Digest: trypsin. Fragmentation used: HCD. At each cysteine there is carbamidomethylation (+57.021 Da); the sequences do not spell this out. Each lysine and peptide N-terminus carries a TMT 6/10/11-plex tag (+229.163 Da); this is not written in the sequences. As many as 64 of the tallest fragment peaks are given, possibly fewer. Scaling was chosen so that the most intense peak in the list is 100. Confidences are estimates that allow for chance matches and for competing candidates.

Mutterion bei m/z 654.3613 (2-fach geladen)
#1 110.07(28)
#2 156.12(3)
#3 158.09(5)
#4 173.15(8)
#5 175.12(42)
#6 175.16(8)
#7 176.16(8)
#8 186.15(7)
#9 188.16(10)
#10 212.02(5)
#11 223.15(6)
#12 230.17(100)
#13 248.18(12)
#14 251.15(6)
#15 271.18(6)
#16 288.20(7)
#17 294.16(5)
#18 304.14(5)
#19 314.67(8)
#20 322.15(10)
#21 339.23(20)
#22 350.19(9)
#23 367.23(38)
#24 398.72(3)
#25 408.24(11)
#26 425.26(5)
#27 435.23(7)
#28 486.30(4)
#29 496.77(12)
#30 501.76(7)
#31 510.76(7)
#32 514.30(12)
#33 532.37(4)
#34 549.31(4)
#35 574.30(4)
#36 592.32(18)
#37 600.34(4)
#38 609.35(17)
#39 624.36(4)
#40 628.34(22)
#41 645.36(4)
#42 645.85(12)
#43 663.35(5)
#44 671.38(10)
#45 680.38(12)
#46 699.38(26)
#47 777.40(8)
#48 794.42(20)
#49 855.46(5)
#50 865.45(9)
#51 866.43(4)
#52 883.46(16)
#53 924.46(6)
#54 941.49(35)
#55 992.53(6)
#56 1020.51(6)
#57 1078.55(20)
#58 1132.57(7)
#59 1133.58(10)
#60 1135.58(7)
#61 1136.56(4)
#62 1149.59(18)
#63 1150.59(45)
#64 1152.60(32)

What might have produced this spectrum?
  HFNAPSHIR - near certain

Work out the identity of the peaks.
immonium H (110.07); y1-NH3 (158.09); y1 (175.12); internal HI-CO (223.15); cleaved tag (230.17); internal HI (251.15); y2-NH3 (271.18); y2 (288.20); internal PSH-H2O (304.14); internal PSH (322.15); a1 (339.23); b4++ (350.19); b1 (367.23); b5++ (398.72); y3-NH3 (408.24); y3 (425.26); internal PSHI (435.23); a2 (486.30); b7-H2O++ (501.76); b7++ (510.76); b2 (514.30); y5-NH3 (592.32); a3 (600.34); y5 (609.35); b3 (628.34); parent-H2O++ (645.36); parent-NH3++ (645.85); y6-NH3 (663.35); a4 (671.38); y6 (680.38); b4 (699.38); y7-NH3 (777.40); y7 (794.42); a6 (855.46); b6-H2O (865.45); b6-NH3 (866.43); b6 (883.46); y8-NH3 (924.46); y8 (941.49); a7 (992.53); b7 (1020.51)

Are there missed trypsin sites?
It has none.